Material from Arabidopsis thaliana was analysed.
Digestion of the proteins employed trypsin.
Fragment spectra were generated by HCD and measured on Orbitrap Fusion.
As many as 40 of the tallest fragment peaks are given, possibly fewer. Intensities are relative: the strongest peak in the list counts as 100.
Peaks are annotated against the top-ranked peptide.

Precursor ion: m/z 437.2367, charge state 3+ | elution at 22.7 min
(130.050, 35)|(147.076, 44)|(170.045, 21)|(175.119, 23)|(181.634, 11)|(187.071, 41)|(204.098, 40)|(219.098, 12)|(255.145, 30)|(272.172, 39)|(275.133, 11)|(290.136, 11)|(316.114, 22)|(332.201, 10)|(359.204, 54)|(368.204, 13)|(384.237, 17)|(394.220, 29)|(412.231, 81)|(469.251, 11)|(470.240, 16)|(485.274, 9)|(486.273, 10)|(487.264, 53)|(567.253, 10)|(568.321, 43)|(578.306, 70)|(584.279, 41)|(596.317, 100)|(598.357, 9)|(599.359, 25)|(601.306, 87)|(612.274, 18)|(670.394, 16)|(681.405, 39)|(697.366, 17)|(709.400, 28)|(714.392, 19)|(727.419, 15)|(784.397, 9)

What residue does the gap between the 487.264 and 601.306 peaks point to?
The residue matching the gap of 114.042 is asparagine (N), residue mass 114.043.

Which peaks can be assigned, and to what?
175.119 = y1, 272.172 = y2, 359.204 = y3, 487.264 = y4, 601.306 = y5, 714.392 = y6, 412.231 = b4, 255.145 = b5(2+), 596.317 = b6, 709.400 = b7, 469.251 = y4-H2O, 470.240 = y4-NH3, 584.279 = y5-NH3, 697.366 = y6-NH3, 784.397 = y7-NH3, 394.220 = b4-H2O, 578.306 = b6-H2O, 384.237 = a4, 568.321 = a6, 681.405 = a7

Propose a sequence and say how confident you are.
RPGTPSLNQSPR
ID confidence: almost certain